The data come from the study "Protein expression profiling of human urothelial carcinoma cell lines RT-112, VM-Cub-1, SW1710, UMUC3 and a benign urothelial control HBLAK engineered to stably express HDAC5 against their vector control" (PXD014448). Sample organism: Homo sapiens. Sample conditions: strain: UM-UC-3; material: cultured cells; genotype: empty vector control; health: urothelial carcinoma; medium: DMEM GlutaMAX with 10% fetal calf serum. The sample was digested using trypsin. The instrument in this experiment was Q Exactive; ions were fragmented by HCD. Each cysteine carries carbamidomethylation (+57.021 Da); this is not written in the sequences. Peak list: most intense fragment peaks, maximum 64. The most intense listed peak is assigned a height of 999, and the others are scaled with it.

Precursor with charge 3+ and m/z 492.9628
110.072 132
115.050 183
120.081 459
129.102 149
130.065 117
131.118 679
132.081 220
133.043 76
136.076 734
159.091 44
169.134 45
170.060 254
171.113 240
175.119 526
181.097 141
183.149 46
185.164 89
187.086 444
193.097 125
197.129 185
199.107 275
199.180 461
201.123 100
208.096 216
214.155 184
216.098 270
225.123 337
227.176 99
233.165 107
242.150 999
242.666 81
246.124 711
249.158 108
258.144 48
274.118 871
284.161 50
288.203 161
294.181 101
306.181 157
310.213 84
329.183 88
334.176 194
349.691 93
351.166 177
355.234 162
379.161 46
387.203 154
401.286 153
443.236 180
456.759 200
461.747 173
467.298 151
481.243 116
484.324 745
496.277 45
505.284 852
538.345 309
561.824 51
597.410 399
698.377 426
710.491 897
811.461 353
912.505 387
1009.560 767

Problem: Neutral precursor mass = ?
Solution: By the relation M = (m/z − 1.00728) × 3, M is 1475.867 Da.

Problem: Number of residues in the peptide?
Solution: It contains 12 residues.

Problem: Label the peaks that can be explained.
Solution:
  110.07 imm H
  133.04 imm C(cam)
  175.12 y1
  214.16 a2
  225.12 b2-NH3
  242.15 b2
  288.20 y2
  349.69 y5^2
  355.23 b3
  401.29 y3
  456.76 y7^2
  496.28 y8-H2O^2
  505.28 y8^2
  538.35 y4
  561.82 y9^2
  698.38 y5
  811.46 y6
  912.51 y7
  1009.56 y8

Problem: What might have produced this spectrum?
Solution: LQIIPTLCHLLR
Conf.: confident, 99%
Likely also present: SWLLPVIR (2+), giving b2 274.12, b3 387.20, y4 484.32, y5 597.41, y6 710.49